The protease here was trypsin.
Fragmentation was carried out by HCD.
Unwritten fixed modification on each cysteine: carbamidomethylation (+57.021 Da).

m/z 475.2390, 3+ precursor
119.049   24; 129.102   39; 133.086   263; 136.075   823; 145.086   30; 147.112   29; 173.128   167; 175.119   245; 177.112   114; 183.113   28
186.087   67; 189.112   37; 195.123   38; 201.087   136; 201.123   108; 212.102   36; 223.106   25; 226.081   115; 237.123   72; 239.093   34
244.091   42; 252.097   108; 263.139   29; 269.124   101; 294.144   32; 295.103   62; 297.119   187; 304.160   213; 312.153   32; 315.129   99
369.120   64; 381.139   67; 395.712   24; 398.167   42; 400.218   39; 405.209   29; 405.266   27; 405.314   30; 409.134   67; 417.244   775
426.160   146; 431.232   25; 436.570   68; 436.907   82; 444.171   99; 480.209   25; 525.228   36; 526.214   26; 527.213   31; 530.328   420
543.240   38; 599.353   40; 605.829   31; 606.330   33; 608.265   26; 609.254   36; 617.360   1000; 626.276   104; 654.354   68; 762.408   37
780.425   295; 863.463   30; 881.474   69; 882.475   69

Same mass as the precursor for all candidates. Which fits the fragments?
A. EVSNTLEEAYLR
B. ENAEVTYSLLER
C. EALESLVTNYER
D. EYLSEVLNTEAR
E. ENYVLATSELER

Answer: B, ENAEVTYSLLER. Counting the matched b and y ions gives 1 for A, 11 for B, 3 for C, 1 for D and 4 for E.

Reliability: firm
Assigned peaks: y1 at 175.119 | y2 at 304.160 | y3 at 417.244 | y4 at 530.328 | y5 at 617.360 | y6 at 780.425 | y7 at 881.474 | b2 at 244.091 | b3 at 315.129 | b4 at 444.171 | b5 at 543.240 | y3-NH3 at 400.218 | y5-H2O at 599.353 | y6-H2O at 762.408 | y7-H2O at 863.463 | b2-H2O at 226.081 | b3-H2O at 297.119 | b4-H2O at 426.160 | b5-H2O at 525.228 | b5-NH3 at 526.214 | b6-H2O at 626.276 | int. VT-CO at 173.128 | int. VT-H2O at 183.113 | int. NA at 186.087 | int. AE at 201.087 | int. VT at 201.123 | Imm-Y at 136.075 | y7 isotope at 882.475